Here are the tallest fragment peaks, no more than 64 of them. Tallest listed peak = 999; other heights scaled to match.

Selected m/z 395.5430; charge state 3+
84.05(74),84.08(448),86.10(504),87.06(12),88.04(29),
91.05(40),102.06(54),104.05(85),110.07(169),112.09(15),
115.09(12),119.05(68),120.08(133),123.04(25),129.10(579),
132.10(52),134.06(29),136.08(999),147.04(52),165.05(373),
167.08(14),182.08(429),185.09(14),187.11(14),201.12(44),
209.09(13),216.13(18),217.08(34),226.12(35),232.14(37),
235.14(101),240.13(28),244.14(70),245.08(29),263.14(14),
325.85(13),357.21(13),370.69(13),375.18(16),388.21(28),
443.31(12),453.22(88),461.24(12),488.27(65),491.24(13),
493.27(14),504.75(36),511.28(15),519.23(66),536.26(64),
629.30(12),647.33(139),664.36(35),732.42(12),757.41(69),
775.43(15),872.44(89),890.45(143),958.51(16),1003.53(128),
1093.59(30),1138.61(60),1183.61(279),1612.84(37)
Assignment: SRMSGKKDLY (99%)
PTMs: none; Elemental formula: C50H85N15O16S; Calculated monoisotopic mass: 1183.6019 Da; Share of listed intensity explained: 54%; Bond coverage: 7 of 9; Protein match: Serpin H1 (SERPINH1, P50454); Position in protein: 338-347; Organism: Homo sapiens; Stretches of unproven order: S1-R2, S4-G5
Ion assignments:
mz,ion
84.08,K-NH3 immonium
86.10,L/I immonium
88.04,D immonium
104.05,M immonium
112.09,R-NH3 immonium
136.08,Y immonium
182.08,y1
244.14,b2
357.21,int. KDL
375.18,b3
388.21,b7++
491.24,a5
493.27,b9-H2O++
519.23,b5
647.33,b6
757.41,b7-H2O
775.43,b7
872.44,b8-H2O
890.45,b8
1003.53,b9

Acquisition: The analysed material came from Homo sapiens. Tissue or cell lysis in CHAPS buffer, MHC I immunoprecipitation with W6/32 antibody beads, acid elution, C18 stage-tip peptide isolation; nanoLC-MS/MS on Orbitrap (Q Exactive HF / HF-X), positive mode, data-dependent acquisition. Sample details: extract: MHC class I immunoprecipitated peptides. Sample preparation did not include digestion with a protease.